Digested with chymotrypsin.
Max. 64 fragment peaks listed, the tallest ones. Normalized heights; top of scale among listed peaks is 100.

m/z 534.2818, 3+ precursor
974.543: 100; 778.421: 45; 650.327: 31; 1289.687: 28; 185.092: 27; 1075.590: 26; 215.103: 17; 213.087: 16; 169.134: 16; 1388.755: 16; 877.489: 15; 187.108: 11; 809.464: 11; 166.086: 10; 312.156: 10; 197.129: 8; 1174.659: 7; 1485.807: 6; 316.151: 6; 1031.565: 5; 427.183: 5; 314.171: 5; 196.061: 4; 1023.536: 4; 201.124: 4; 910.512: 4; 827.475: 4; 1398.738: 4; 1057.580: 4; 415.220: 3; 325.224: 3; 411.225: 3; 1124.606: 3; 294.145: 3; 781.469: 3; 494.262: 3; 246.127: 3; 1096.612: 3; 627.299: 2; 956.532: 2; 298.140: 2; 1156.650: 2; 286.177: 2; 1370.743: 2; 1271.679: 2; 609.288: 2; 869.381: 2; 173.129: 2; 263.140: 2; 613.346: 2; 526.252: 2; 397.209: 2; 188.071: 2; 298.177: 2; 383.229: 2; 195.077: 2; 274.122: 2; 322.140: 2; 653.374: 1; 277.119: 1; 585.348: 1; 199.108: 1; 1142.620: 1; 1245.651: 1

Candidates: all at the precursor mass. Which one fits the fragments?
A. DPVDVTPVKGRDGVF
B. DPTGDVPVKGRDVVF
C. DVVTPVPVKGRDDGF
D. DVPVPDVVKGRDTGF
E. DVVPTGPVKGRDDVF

Result: A, DPVDVTPVKGRDGVF. The b and y ion matches total 15 for A, 4 for B, 5 for C, 7 for D and 5 for E.

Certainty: 99%
Explained peaks:
166.086 → y1
169.134 → internal PV-28
173.129 → internal VT-28
185.092 → a2
187.108 → internal VD-28
195.077 → b2-18
197.129 → internal PV
199.108 → internal TP
201.124 → internal VT
213.087 → b2
215.103 → internal VD
294.145 → b3-18
298.140 → internal DVT-18
298.177 → internal VTP
312.156 → b3
314.171 → internal VDV
316.151 → internal DVT
325.224 → internal PVK
411.225 → internal PVDV
415.220 → internal VDVT
427.183 → b4
526.252 → b5
609.288 → b6-18
627.299 → b6
650.327 → y6
653.374 → internal PVKGRD
778.421 → y7
877.489 → y8
956.532 → y9-18
974.543 → y9
1057.580 → y10-18
1075.590 → y10
1156.650 → y11-18
1174.659 → y11
1271.679 → y12-18
1289.687 → y12
1370.743 → y13-18
1388.755 → y13
1485.807 → y14